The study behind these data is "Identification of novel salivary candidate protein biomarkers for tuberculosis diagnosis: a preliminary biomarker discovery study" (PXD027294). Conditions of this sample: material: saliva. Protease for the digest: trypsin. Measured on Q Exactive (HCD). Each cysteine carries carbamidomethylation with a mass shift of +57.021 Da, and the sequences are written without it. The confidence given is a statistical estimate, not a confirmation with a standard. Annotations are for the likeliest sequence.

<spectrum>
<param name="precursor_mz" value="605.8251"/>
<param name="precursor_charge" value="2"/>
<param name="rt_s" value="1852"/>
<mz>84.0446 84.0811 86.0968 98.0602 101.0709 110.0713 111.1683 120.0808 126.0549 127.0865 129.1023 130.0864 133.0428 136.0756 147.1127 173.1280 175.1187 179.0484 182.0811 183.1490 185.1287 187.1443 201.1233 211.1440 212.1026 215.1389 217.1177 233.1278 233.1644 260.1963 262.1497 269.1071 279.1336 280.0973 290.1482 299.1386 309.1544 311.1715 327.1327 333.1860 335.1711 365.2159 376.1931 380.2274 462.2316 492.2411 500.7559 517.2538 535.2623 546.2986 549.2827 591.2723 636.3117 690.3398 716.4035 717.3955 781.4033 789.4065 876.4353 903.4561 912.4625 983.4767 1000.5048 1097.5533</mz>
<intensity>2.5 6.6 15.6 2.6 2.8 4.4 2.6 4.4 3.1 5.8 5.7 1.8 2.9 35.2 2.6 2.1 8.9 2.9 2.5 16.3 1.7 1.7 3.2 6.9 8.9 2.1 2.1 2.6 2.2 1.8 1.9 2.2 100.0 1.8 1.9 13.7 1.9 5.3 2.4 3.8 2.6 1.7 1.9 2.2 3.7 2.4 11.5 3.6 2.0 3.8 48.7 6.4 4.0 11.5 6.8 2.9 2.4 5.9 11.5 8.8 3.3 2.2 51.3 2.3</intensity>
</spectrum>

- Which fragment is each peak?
  84.0446 = imm E-H2O, 86.0968 = imm L/I, 175.1187 = y(1), 183.1490 = a(2), 211.1440 = b(2), 212.1026 = PN internal, 309.1544 = PPN internal, 311.1715 = PNV internal, 333.1860 = y(3), 462.2316 = y(4), 492.2411 = y(9)-NH3^2, 500.7559 = y(9)^2, 549.2827 = y(10)^2, 591.2723 = y(5), 690.3398 = y(6), 789.4065 = y(7), 903.4561 = y(8), 983.4767 = y(9)-NH3, 1000.5048 = y(9), 1097.5533 = y(10)

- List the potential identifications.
  LPPNVVEESAR
Confidence in the match: near certain